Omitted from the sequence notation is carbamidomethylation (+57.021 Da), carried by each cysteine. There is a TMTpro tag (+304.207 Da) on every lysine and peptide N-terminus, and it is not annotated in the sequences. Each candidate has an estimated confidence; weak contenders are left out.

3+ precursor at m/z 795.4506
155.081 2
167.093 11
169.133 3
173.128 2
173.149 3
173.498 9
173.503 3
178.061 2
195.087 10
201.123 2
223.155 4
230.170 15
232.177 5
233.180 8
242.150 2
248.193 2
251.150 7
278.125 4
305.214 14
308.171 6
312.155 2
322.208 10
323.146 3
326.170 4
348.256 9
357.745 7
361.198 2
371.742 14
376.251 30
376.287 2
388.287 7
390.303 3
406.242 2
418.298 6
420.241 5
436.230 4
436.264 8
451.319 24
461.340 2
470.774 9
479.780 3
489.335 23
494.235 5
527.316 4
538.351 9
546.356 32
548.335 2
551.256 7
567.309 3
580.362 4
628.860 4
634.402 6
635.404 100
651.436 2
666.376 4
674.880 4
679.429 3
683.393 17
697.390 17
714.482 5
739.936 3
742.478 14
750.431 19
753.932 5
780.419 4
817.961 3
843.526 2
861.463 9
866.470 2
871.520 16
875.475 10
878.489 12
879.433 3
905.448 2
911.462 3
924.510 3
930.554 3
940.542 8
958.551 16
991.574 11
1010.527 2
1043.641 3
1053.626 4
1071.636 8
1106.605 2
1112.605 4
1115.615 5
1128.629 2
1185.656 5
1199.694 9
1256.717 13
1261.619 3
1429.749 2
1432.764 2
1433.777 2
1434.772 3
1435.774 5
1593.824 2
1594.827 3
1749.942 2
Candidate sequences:
  ALGPVESLQGHLQDPSK (prob. 99%)
Precursor mass error: -2.4 ppm
Explained intensity: 67%
Cleavages seen: 15 of 16
Species: Rattus norvegicus
Explained peaks: GP internal at 155.081 | GH-CO internal at 167.093 | SL-CO internal at 173.128 | GH internal at 195.087 | SL internal at 201.123 | HL-CO internal at 223.155 | LQ internal at 242.150 | HL internal at 251.150 | tag ion at 305.214 | GHL internal at 308.171 | QGH internal at 323.146 | PVE internal at 326.170 | a1 at 348.256 | b1 at 376.251 | LQGH internal at 436.230 | y1 at 451.319 | a2 at 461.340 | b2 at 489.335 | HLQD internal at 494.235 | y2 at 538.351 | b3 at 546.356 | y3 at 635.404 | b11++ at 697.390 | a5 at 714.482 | b5 at 742.478 | y4 at 750.431 | b12++ at 753.932 | b13++ at 817.961 | a6 at 843.526 | y5-NH3 at 861.463 | b14-H2O++ at 866.470 | b6 at 871.520 | b14++ at 875.475 | y5 at 878.489 | a7 at 930.554 | b7-H2O at 940.542 | b7 at 958.551 | y6 at 991.574 | a8 at 1043.641 | b8-H2O at 1053.626 | b8 at 1071.636 | y7 at 1128.629 | y8 at 1185.656 | b9 at 1199.694 | b10 at 1256.717 | b14 at 1749.942

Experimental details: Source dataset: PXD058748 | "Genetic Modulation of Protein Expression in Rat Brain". Sample: Rattus norvegicus. Sample conditions: material: whole brain. The protease used was trypsin. Acquired on Orbitrap Fusion with HCD.